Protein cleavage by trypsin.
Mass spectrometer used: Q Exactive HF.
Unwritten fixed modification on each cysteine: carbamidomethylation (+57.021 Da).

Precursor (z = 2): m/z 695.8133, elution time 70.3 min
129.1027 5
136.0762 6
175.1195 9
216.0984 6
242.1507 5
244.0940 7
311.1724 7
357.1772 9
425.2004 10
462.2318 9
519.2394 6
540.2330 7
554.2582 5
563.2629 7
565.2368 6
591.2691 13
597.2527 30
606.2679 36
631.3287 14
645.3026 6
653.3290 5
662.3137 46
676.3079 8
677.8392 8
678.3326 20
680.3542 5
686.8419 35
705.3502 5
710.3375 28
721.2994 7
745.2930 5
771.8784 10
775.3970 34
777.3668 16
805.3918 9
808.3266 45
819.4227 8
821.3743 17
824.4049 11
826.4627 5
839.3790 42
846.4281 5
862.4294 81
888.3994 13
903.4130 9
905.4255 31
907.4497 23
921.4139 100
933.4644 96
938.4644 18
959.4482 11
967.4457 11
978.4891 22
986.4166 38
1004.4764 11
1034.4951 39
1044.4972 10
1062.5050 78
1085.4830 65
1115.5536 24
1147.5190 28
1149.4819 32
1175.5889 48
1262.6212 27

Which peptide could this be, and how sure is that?
1. AAVYM(ox)ELGDYDK (99%)

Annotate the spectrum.
425.2004 (y3), 540.2330 (y4), 597.2527 (y5), 710.3375 (y6), 839.3790 (y7), 986.4166 (y8), 1149.4819 (y9), 242.1507 (b3), 129.1027 (y1-H2O), 821.3743 (y7-H2O), 1085.4830 (y9-CH4SO), 136.0762 (immonium Y)
Probable second peptide in the scan: QSLEASLAETEGR, 2+, precursor 695.85. Ions: 175.1195 (y1), 216.0984 (b2), 462.2318 (y4), 662.3137 (y6), 775.3970 (y7), 862.4294 (y8), 933.4644 (y9), 1062.5050 (y10), 1175.5889 (y11), 1262.6212 (y12)